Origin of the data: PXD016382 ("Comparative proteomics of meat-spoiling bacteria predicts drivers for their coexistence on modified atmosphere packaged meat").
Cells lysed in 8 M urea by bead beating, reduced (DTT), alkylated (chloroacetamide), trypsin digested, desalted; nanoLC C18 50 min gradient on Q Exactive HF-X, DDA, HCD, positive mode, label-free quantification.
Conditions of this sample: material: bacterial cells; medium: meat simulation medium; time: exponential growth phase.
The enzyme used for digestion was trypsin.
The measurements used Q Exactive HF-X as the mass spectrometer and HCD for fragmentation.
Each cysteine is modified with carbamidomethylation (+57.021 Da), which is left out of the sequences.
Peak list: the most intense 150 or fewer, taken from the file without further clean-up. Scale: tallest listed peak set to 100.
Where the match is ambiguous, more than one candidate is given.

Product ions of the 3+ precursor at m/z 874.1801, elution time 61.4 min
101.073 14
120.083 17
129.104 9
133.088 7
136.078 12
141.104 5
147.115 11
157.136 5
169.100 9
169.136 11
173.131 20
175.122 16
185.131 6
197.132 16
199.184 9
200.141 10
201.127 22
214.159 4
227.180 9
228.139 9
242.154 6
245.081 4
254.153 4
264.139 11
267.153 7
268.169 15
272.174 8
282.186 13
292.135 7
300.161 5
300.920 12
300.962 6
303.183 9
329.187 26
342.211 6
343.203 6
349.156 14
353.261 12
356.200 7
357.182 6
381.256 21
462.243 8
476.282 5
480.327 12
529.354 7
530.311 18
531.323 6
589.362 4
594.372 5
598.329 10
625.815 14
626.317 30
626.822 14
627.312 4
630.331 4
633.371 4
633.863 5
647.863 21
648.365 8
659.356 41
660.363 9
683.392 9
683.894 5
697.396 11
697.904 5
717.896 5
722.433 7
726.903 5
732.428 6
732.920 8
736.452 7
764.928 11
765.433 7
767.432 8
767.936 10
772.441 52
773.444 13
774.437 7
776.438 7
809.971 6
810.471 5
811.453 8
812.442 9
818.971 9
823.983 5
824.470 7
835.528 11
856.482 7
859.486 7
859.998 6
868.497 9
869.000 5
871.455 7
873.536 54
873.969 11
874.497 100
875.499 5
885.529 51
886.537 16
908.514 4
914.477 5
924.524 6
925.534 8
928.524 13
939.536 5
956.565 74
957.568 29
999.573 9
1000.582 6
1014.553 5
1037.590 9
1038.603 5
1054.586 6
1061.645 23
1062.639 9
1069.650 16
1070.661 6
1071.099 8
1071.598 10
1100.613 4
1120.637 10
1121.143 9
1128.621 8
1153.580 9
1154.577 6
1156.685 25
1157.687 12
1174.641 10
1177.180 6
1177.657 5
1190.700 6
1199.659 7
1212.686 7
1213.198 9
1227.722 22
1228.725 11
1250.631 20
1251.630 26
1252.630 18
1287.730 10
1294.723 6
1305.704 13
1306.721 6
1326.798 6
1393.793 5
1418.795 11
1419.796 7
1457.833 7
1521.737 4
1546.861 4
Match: VPAIVNQLSDKEVASIALIENLQR - 90%
Calculated mass: 2619.4596 Da | Precursor mass error: +22.5 ppm | Bond coverage: 18 of 23 | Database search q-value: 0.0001 | Order not fixed by the main ion series: V1-P2, S9-E12, N21-L22
Peak identities:
| m/z | ion |
|---|---|
| 175.122 | y1 |
| 303.183 | y2 |
| 530.311 | y4 |
| 659.356 | y5 |
| 772.441 | y6 |
| 885.529 | y7 |
| 956.565 | y8 |
| 1069.650 | y9 |
| 1156.685 | y10 |
| 1227.722 | y11 |
| 1326.798 | y12 |
| 1071.099 | y19^2+ |
| 1120.637 | y20^2+ |
| 1177.180 | y21^2+ |
| 1212.686 | y22^2+ |
| 197.132 | b2 |
| 268.169 | b3 |
| 381.256 | b4 |
| 480.327 | b5 |
| 594.372 | b6 |
| 722.433 | b7 |
| 835.528 | b8 |
| 1294.723 | b12 |
| 647.863 | b12^2+ |
| 1393.793 | b13 |
| 697.396 | b13^2+ |
| 732.920 | b14^2+ |
| 776.438 | b15^2+ |
| 868.497 | b17^2+ |
| 939.536 | y8-NH3 |
| 767.432 | b15-H2O^2+ |
| 823.983 | b16-H2O^2+ |
| 824.470 | b16-NH3^2+ |
| 859.486 | b17-H2O^2+ |
| 1037.590 | b20-NH3^2+ |
| 169.136 | a2 |
| 353.261 | a4 |
| 141.104 | internal-PA-CO |
| 157.136 | internal-AI-CO |
| 169.100 | internal-PA |
| 173.131 | internal-LS-CO |
| 185.131 | internal-AI |
| 199.184 | internal-LI-CO |
| 200.141 | internal-NL-CO |
| 201.127 | internal-LS |
| 214.159 | internal-QL-CO |
| 227.180 | internal-LI |
| 228.139 | internal-NL |
| 242.154 | internal-QL |
| 282.186 | internal-PAI |
| 300.161 | internal-EVA |
| 329.187 | internal-QLS |
| 343.203 | internal-ASIA |
| 356.200 | internal-NQL |
| 357.182 | internal-IEN |
| 101.073 | imm Q |
| 648.365 | b12^2+ 13C |
| 660.363 | y5 13C |
| 697.904 | b13^2+ 13C |
| 767.936 | b15-H2O^2+ 13C |
| 773.444 | y6 13C |
| 869.000 | b17^2+ 13C |
| 886.537 | y7 13C |
| 957.568 | y8 13C |
| 1070.661 | y9 13C |
| 1071.598 | y19^2+ 13C |
| 1121.143 | y20^2+ 13C |
| 1157.687 | y10 13C |
| 1213.198 | y22^2+ 13C |
| 1228.725 | y11 13C |